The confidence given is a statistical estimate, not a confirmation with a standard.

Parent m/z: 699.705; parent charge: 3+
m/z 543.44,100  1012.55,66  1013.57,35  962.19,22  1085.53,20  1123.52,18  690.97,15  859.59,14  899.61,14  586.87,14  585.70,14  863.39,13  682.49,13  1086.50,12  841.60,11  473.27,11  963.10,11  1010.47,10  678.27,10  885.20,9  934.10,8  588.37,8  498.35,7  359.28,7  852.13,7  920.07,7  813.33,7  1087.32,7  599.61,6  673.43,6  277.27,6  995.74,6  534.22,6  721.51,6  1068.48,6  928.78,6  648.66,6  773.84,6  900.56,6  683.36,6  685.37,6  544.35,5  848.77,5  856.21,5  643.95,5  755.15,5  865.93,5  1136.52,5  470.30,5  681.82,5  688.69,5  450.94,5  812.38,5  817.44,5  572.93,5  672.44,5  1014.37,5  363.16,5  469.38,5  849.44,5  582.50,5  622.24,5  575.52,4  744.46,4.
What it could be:
1. LPQLNSVFIPEGVDDAQVR | fairly high, 90%
Mods: none
Monoisotopic mass: 2096.0902 Da
Share of listed intensity explained: 47%
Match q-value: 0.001
Order not shown by the fragments: L1-V7, P10-E11, G12-D14, A16-V18
Peak assignments: 473.27 y4; 588.37 y5; 859.59 y8; 1085.53 y10; 543.44 y10++; 673.43 y12++; 899.61 b8; 1012.55 b9; 962.19 b18++; 685.37 y6-H2O; 900.56 b8 isotope; 1013.57 b9 isotope; 1086.50 y10 isotope

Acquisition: The study covers Bathymodiolus thermophilus and Bathymodiolus azoricus. Conditions of this sample: material: gill tissue. The digesting enzyme was trypsin. Fragment m/z values are accurate only to about 0.5.